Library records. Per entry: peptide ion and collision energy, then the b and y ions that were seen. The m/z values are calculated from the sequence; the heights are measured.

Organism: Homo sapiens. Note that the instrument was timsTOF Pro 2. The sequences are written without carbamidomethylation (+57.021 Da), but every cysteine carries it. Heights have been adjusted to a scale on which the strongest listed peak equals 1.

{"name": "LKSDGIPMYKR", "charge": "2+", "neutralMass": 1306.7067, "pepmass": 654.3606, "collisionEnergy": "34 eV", "x": [242.186, 694.370, 597.318, 1194.630, 979.503, 1066.535, 501.267, 614.351, 807.455, 444.245, 864.476], "I": [1.00, 0.94, 0.87, 0.80, 0.54, 0.52, 0.42, 0.33, 0.33, 0.17, 0.16], "assignment": ["b2", "y5", "y4", "y10", "y8", "y9", "b5", "b6", "y6", "b4", "y7"]}

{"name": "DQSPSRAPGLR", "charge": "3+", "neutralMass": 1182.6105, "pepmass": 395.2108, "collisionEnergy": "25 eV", "x": [470.770, 427.254, 336.159, 513.314, 442.277, 288.203], "I": [1.00, 0.42, 0.30, 0.16, 0.15, 0.07], "assignment": ["y9^2", "y8^2", "b6^2", "y5", "y4", "y2"]}

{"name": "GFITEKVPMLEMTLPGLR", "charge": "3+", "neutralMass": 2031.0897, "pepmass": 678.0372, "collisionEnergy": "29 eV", "x": [442.277, 656.409, 857.965, 436.747, 688.851, 558.810, 775.435, 555.361, 388.221, 739.375, 914.507, 916.492, 1245.655, 787.449, 1003.528, 345.224, 318.181, 205.097, 629.338, 1029.576, 1116.612, 623.331, 288.203, 676.366, 1257.669, 502.268], "I": [1.00, 0.57, 0.52, 0.39, 0.37, 0.36, 0.35, 0.34, 0.26, 0.26, 0.26, 0.23, 0.18, 0.16, 0.15, 0.14, 0.12, 0.11, 0.11, 0.11, 0.10, 0.10, 0.06, 0.06, 0.05, 0.05], "assignment": ["y4", "y6", "y15^2", "b8^2", "b12^2", "b10^2", "b7", "y5", "b7^2", "b13^2", "y16^2", "y8", "b11", "y7", "b9", "y3", "b3", "b2", "y11^2", "y9", "b10", "b11^2", "y2", "b6", "y11", "b9^2"]}

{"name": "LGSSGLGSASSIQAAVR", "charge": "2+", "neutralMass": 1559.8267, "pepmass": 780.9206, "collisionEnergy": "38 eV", "x": [1046.559, 345.177, 515.282, 831.468, 657.404, 744.436, 544.320, 1216.664, 989.537, 1303.696, 345.224, 1447.750, 402.198, 1017.521, 659.336, 274.187, 730.373, 416.262, 904.437, 1159.643, 572.304, 1386.722, 902.505, 258.145, 1287.654], "I": [1.00, 0.65, 0.63, 0.52, 0.50, 0.50, 0.50, 0.48, 0.47, 0.45, 0.41, 0.38, 0.36, 0.36, 0.34, 0.32, 0.31, 0.26, 0.26, 0.24, 0.21, 0.19, 0.10, 0.09, 0.09], "assignment": ["y11", "b4", "b6", "y8", "y6", "y7", "y5", "y13", "y10", "y14", "y3", "y16", "b5", "b12", "b8", "y2", "b9", "y4", "b11", "y12", "b7", "b16", "y9", "b3", "b15"]}

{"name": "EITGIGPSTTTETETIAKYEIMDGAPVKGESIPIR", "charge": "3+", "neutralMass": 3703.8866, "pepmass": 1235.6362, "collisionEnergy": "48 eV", "x": [571.309, 385.256, 1338.738, 401.203, 1288.627, 1475.758, 1596.311, 1652.853, 1223.711, 1567.800], "I": [1.00, 0.85, 0.65, 0.54, 0.38, 0.27, 0.18, 0.15, 0.14, 0.14], "assignment": ["b6", "y3", "y13", "b4", "b13", "y27^2", "y30^2", "y31^2", "y12", "y29^2"]}

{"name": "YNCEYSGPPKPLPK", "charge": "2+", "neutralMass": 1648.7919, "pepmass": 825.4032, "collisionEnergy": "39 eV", "x": [278.114, 679.450, 244.166, 817.282, 1372.693, 730.250, 1068.409, 1083.620, 971.356, 920.556, 1212.662, 1196.504, 454.302, 833.524, 1406.641, 567.187, 438.144, 776.503, 874.304], "I": [1.00, 0.77, 0.75, 0.75, 0.75, 0.72, 0.64, 0.61, 0.59, 0.57, 0.49, 0.43, 0.35, 0.35, 0.33, 0.31, 0.29, 0.28, 0.13], "assignment": ["b2", "y6", "y2", "b6", "y12", "b5", "b9", "y10", "b8", "y9", "y11", "b10", "y4", "y8", "b12", "b4", "b3", "y7", "b7"]}

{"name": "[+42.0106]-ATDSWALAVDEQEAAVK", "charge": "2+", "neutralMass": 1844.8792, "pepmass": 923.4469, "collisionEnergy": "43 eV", "x": [674.278, 787.362, 1243.653, 417.162, 889.426, 517.298, 330.130, 388.255, 988.495, 645.357, 1329.596, 317.218, 858.399, 603.241, 1059.532, 1172.616, 774.399, 1429.732, 957.468], "I": [1.00, 0.84, 0.67, 0.57, 0.53, 0.49, 0.46, 0.45, 0.43, 0.39, 0.39, 0.38, 0.38, 0.35, 0.23, 0.23, 0.22, 0.20, 0.10], "assignment": ["b6", "b7", "y12", "b4", "y8", "y5", "b3", "y4", "y9", "y6", "b12", "y3", "b8", "b5", "y10", "y11", "y7", "y13", "b9"]}

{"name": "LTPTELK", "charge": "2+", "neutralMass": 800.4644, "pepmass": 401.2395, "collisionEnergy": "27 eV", "x": [587.340, 389.239, 260.197, 490.287, 688.388, 413.239], "I": [1.00, 0.97, 0.75, 0.72, 0.69, 0.31], "assignment": ["y5", "y3", "y2", "y4", "y6", "b4"]}

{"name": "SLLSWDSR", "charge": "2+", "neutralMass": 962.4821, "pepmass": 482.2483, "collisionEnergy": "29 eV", "x": [262.151, 650.289, 763.373, 314.207, 377.178, 563.257], "I": [1.00, 0.78, 0.58, 0.28, 0.26, 0.11], "assignment": ["y2", "y5", "y6", "b3", "y3", "y4"]}